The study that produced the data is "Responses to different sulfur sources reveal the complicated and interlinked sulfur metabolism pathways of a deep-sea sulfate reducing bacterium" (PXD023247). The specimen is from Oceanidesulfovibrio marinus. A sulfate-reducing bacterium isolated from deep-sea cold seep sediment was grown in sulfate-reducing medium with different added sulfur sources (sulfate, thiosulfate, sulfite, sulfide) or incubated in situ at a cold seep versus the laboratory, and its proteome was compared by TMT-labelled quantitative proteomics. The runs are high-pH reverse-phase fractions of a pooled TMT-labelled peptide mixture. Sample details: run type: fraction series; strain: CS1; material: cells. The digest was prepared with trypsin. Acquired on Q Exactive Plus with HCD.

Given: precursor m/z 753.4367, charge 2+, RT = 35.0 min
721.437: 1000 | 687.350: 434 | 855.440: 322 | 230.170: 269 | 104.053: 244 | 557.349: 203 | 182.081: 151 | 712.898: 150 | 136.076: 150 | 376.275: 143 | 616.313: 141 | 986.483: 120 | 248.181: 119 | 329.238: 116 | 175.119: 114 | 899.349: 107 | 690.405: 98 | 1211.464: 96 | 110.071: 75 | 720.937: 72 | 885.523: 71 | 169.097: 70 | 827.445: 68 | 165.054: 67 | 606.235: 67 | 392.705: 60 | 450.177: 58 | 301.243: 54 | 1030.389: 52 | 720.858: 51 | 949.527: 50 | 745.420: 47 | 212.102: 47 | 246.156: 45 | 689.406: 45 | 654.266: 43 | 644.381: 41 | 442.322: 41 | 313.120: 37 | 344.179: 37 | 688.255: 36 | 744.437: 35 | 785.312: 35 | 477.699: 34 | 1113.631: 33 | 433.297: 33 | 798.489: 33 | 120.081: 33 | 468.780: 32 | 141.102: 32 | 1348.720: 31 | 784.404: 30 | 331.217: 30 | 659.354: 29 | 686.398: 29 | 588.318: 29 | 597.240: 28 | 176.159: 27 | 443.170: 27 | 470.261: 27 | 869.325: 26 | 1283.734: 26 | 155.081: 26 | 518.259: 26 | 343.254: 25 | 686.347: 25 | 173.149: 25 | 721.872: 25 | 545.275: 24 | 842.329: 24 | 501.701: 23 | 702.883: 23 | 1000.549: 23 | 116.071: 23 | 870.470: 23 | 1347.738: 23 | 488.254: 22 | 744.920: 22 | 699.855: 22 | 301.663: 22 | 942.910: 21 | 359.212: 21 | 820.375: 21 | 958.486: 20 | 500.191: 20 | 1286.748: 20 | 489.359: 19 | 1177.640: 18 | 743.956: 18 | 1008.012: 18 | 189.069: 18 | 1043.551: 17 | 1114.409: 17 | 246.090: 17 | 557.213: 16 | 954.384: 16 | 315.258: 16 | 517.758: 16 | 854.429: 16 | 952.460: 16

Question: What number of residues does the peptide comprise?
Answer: 9 residues in total.

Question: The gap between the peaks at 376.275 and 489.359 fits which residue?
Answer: The spacing of 113.084 matches leucine or isoleucine (L/I), whose residue mass is 113.084.

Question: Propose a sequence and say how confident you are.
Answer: [+229.1629]-VLDSPEM[+15.9949]LK[+229.1629]
Assignment confidence: almost certain

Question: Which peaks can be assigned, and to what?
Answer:
104.053 → imm. M
230.170 → intact tag
301.243 → a1
329.238 → b1
376.275 → y1
442.322 → b2
489.359 → y2
557.349 → b3
644.381 → b4
721.437 → prec-64^2
744.920 → prec-17^2
798.489 → y5-64
870.470 → b6
885.523 → y6-64
949.527 → y6
1000.549 → y7-64
1113.631 → y8-64
1177.640 → y8

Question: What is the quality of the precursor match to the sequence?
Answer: The mass error is +0.8 ppm, as the calculated m/z is 753.4361.

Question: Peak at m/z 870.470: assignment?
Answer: m/z 870.470 corresponds to b6, i.e. the first 6 residues (VLDSPE), charge 1+.

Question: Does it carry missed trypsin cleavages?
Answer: No missed sites.

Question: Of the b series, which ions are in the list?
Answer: b1, b2, b3, b4 and b6.